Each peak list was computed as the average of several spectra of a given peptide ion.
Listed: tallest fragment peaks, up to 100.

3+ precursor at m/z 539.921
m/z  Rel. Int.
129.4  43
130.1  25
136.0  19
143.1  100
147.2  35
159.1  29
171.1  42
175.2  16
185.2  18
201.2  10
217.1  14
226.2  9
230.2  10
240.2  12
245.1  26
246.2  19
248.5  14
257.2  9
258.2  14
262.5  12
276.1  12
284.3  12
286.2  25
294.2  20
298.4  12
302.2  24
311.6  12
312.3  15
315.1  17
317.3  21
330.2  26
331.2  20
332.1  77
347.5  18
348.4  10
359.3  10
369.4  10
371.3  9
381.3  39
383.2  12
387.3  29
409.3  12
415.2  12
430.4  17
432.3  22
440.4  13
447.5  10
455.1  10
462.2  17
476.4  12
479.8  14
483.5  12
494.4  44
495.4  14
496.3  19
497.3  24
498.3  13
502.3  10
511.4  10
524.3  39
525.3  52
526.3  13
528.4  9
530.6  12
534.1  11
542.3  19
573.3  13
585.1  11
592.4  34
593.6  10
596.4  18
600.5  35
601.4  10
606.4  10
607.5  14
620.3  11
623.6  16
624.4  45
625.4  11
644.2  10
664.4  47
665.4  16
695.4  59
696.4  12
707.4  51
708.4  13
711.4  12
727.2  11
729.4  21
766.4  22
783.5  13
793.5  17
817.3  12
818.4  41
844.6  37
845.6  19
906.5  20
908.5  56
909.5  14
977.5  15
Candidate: QEFHVAAQN(deam)C(cam)WVK [98%]
Mods: deamidation on N9 and carbamidomethylation on C10
Molecular formula: C72H104N20O21S
Calculated monoisotopic mass: 1616.7406 Da
Order not shown by the fragments: Q1-E2, W11-V12
Interpreted peaks: 147.2: y1 | 159.1: immonium W | 230.2: a2 | 240.2: b2-H2O | 258.2: b2 | 387.3: b3-H2O | 432.3: y3 | 524.3: b4-H2O | 525.3: b4-NH3 | 526.3: b4-NH3 isotope | 542.3: b4 | 592.4: y4 | 593.6: y4 isotope | 607.5: y10++ | 707.4: y5 | 708.4: y5 isotope | 783.5: b7 | 906.5: y7 | 977.5: y8

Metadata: Sample species: Zea mays. Fragmentation mode: HCD. Low-resolution MS/MS; allow 0.5 m/z on fragment masses.